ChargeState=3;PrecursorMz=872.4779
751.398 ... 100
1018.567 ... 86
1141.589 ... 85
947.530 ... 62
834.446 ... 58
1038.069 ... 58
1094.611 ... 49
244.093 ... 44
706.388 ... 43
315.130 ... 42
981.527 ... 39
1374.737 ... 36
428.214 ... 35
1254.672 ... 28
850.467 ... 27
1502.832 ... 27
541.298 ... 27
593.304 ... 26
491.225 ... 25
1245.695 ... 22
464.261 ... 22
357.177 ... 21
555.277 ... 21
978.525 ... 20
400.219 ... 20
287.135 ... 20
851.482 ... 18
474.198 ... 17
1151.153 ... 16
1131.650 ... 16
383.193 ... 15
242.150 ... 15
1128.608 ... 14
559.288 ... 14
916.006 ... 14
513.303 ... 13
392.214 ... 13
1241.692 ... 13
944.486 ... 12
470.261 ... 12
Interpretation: ADGALLLMEAKKENIALQLEAAFR
Posterior probability: 99%
Modified residues: none
Monoisotopic mass: 2614.4153 Da
Error: -1.3 ppm
Matched intensity: 68%
Bond coverage: 17 of 23
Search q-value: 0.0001
Organism: Drosophila melanogaster
Observed mass: 2614.412 Da
Stretches of unproven order: A1-G3, A10-K11, A21-R24
Labelled peaks:
242.15,LQ internal
244.09,b3
287.14,a4
315.13,b4
357.18,ENI internal
400.22,a5
428.21,b5
464.26,y4
513.30,a6
541.30,b6
593.30,y5
706.39,y6
834.45,y7
851.48,y15(2+)
916.01,y16(2+)
947.53,y8
981.53,y17(2+)
1018.57,y9
1038.07,y18(2+)
1094.61,y19(2+)
1131.65,y10
1151.15,y20(2+)
1241.69,b12
1245.70,y11
1374.74,y12
1502.83,y13

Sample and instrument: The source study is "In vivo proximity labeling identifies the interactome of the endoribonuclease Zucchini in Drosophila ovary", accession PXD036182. The specimen is from Drosophila melanogaster. TurboID proximity labeling in Drosophila ovaries was used to map the proximal proteome of the piRNA biogenesis endoribonuclease Zucchini (Zuc). Biotinylated peptides from ovaries expressing Zuc-TurboID were compared with a control TurboID construct, here a nuclear export signal (NES) TurboID. The sample: material: ovary; genotype: transgenic Zucchini-TurboID; treatment: bait: Zucchini-TurboID; extract: streptavidin-enriched biotinylated peptides. Proteins were digested with trypsin. For these measurements the instrument was Orbitrap Eclipse and fragmentation was done by HCD.